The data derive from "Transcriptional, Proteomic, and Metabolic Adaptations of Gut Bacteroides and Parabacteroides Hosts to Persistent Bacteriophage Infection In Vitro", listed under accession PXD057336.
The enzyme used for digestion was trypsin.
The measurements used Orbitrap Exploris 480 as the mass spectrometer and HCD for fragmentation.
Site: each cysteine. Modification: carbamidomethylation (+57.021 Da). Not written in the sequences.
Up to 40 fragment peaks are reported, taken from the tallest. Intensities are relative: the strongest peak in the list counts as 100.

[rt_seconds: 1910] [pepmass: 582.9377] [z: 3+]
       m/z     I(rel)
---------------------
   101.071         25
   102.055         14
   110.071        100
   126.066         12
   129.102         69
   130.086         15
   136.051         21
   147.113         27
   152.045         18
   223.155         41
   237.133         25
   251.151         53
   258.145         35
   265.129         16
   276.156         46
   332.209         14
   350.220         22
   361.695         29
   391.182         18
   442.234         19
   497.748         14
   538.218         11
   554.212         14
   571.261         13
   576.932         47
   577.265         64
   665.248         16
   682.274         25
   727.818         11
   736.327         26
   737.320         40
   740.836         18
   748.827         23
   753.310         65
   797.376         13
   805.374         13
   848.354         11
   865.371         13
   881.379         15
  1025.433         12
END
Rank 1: HLVKEDGSQAQM[Dioxidation]DEK (0.90)
Chemical formula: C70H115N21O29S; Theoretical neutral mass: 1745.7890 Da; Share of listed intensity explained: 79%; Bonds covered: 11 of 14; Precursor neutral mass: 1745.791 Da; Residues whose order the peaks leave open: K4-D6, G7-S8
Fragment matches:
- 147.11: y1
- 276.16: y2
- 391.18: y3
- 554.21: y4
- 682.27: y5
- 753.31: y6
- 881.38: y7
- 1025.43: y9
- 748.83: y13++
- 805.37: y14++
- 251.15: b2
- 350.22: b3
- 361.70: b6++
- 497.75: b9++
- 736.33: b13++
- 129.10: y1-H2O
- 130.09: y1-NH3
- 258.15: y2-H2O
- 665.25: y5-NH3
- 332.21: b3-H2O
- 727.82: b13-NH3++
- 223.16: a2
- 576.93: precursor-H2O+++
- 577.27: precursor-NH3+++
- 101.07: imm(Q)
- 102.06: imm(E)
- 110.07: imm(H)